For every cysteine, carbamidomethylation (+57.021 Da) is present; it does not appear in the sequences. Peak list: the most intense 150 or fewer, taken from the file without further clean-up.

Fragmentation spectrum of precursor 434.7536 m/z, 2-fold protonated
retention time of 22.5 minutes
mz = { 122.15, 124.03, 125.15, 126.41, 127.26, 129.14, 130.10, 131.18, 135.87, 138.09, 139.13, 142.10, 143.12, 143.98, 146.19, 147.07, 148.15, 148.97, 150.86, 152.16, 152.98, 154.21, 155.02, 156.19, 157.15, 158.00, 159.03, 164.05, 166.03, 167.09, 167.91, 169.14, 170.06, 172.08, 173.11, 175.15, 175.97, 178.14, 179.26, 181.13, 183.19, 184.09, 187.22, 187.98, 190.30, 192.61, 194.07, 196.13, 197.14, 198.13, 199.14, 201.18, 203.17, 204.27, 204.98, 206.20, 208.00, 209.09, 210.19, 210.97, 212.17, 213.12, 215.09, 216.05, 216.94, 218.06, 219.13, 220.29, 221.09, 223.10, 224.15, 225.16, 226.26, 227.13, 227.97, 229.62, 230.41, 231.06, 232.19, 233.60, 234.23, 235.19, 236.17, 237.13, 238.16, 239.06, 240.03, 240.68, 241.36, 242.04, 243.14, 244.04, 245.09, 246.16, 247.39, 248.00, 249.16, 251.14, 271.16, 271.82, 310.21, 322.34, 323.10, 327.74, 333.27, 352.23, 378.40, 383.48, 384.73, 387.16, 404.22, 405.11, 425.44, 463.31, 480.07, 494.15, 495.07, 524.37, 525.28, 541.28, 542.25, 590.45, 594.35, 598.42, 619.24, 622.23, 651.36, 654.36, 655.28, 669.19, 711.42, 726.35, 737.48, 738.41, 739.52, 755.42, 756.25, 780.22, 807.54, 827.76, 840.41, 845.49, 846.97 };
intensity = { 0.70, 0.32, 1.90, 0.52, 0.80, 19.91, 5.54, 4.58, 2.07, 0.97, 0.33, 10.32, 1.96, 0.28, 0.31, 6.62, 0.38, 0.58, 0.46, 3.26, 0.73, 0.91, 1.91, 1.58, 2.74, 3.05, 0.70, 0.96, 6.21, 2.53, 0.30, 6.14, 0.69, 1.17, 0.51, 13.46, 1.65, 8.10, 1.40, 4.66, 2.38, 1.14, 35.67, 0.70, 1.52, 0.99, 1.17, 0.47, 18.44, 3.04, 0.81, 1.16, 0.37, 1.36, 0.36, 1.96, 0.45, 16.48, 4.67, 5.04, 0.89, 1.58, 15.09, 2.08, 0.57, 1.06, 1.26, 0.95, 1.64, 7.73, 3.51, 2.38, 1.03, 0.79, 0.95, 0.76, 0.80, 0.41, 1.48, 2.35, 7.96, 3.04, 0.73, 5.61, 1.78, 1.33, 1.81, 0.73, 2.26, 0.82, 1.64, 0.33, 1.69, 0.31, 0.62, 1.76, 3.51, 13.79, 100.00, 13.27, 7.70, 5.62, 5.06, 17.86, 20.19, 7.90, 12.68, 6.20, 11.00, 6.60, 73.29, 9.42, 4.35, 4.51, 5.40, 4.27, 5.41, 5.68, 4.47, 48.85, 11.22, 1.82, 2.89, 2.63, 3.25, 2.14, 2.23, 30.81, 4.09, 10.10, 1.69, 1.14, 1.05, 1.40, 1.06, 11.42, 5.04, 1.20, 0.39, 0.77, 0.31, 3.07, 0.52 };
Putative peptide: LTLHAGTR, probability 0.99
Chemical formula: C37H65N13O11; Bond coverage: 6 of 7; Measured neutral mass: 867.493 Da
Peak labels: 157.15 -> y1-H2O, 175.15 -> y1, 187.22 -> a2, 197.14 -> b2-H2O, 215.09 -> b2, 271.16 -> y5^2, 310.21 -> b3-H2O, 327.74 -> y6^2, 333.27 -> y3, 378.40 -> y7^2, 387.16 -> y4-NH3, 404.22 -> y4, 405.11 -> y4+i, 541.28 -> y5, 542.25 -> y5+i, 654.36 -> y6, 655.28 -> y6+i, 755.42 -> y7, 756.25 -> y7+i

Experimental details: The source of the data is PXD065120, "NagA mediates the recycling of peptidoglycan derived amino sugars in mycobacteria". The sample was taken from Mycolicibacterium smegmatis. Recorded for this sample: material: whole cells; medium: Middlebrook 7H9; time: mid-exponential phase (OD600 0.8); genotype: nagA deletion mutant. Digested with trypsin. The experiment used Orbitrap Fusion as its mass spectrometer. MS2 resolution: low (0.5 m/z tolerance).